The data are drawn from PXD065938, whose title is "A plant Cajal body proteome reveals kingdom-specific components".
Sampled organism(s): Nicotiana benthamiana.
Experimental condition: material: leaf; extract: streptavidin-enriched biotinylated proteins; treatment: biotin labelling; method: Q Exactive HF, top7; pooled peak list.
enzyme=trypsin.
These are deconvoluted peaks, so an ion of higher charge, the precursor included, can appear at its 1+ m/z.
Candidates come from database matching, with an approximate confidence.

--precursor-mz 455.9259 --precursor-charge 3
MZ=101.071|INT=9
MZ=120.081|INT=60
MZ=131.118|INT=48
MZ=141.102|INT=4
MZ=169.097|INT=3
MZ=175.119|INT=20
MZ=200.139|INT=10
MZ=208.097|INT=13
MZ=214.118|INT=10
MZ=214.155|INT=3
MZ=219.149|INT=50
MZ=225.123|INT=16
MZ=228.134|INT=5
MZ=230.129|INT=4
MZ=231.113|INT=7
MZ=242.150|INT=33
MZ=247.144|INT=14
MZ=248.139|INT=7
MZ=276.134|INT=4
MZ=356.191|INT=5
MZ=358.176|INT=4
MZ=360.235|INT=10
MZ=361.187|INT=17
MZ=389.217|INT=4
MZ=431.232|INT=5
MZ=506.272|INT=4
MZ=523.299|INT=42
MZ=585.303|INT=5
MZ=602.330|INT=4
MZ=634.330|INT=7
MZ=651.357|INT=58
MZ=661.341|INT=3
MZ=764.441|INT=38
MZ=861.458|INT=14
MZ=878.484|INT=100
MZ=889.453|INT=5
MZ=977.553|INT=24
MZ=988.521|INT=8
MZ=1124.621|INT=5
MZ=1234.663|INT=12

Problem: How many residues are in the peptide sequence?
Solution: A total of 10 residues.

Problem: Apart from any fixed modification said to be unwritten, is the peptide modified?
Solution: Yes. Modification list: carbamidomethylation on K9.

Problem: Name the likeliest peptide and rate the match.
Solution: LQFVNLQYK[+57.0215]R
Confidence: very likely

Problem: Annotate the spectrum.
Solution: y(1) 175.119; y(2) 360.235; y(3) 523.299; y(4) 651.357; y(5) 764.441; y(6) 878.484; y(7) 977.553; y(8) 1124.621; b(2) 242.150; b(3) 389.217; b(5) 602.330; y(3)-NH3 506.272; y(4)-NH3 634.330; y(6)-NH3 861.458; y(6)-NH3++ 431.232; b(2)-NH3 225.123; b(5)-NH3 585.303; b(8)-H2O 988.521; a(2) 214.155; internal NL-CO 200.139; internal VN 214.118; internal FV-CO 219.149; internal NL 228.134; internal FV 247.144; internal QF-CO 248.139; internal QF 276.134; internal NLQ 356.191; internal FVN 361.187; Imm-Q 101.071; Imm-F 120.081

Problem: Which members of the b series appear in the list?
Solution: b2, b3 and b5.

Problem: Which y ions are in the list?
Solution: y1, y2, y3, y4, y5, y6, y7 and y8.

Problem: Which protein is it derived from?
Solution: Large ribosomal subunit protein bL28c (RPL28, P30956, Nicotiana tabacum), residues 101 to 110 (not unique: other genes encoding it, 1).

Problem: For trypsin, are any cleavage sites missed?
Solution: Count: 0.